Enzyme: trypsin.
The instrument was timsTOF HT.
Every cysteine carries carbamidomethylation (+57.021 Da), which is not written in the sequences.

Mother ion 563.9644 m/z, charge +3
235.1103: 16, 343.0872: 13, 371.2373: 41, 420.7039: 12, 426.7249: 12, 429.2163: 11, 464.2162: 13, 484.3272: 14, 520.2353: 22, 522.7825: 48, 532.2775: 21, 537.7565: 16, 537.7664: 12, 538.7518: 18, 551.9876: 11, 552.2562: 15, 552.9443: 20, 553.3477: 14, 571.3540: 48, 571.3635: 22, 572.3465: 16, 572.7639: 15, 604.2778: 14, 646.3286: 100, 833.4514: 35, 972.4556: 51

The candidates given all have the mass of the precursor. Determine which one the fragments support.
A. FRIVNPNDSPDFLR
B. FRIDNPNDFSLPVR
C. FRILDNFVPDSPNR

Answer: B (FRIDNPNDFSLPVR). Matched b and y ions: 0 for A, 9 for B and 0 for C.

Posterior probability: 99%
Identified fragments: 646.3286 -> b5, 972.4556 -> b8, 571.3540 -> y5, 522.7825 -> y9(2+), 371.2373 -> y3, 833.4514 -> y7, 532.2775 -> b4, 484.3272 -> y4, 553.3477 -> y5-H2O, 420.7039 -> b7-NH3(2+), 429.2163 -> b7(2+)